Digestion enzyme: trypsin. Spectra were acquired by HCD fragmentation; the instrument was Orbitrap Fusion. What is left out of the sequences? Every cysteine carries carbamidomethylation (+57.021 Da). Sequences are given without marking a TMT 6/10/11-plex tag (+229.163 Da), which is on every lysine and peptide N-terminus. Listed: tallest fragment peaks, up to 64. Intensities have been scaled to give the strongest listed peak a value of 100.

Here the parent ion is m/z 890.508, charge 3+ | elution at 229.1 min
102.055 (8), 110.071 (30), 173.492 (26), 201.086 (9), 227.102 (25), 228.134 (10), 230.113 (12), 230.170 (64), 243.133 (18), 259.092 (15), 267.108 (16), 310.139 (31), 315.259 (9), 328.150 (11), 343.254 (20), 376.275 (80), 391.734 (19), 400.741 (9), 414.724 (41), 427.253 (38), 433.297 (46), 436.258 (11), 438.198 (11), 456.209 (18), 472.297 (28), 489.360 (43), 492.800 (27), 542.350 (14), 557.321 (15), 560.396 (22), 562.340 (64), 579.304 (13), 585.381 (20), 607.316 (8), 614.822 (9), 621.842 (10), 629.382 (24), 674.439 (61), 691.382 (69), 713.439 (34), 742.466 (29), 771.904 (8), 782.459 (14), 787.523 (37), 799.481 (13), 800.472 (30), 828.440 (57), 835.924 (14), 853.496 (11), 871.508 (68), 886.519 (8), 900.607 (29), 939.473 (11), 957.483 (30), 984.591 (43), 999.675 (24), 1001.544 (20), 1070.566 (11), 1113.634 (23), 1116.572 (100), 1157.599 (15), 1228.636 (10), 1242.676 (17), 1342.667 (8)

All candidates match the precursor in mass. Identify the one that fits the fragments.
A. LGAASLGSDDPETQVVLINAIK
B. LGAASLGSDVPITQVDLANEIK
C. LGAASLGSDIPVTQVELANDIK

Candidate A. Match counts for b and y ions: 16 for A, 9 for B and 9 for C.

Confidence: 99%
Peaks accounted for: 376.275 = y1, 489.360 = y2, 560.396 = y3, 674.439 = y4, 787.523 = y5, 900.607 = y6, 999.675 = y7, 343.254 = b1, 542.350 = b4, 629.382 = b5, 742.466 = b6, 799.481 = b7, 886.519 = b8, 1001.544 = b9, 1116.572 = b10, 1342.667 = b12, 315.259 = a1, 230.113 = internal AAS, 310.139 = internal PET-H2O, 328.150 = internal PET, 456.209 = internal PETQ, 102.055 = imm(E), 230.170 = whole tag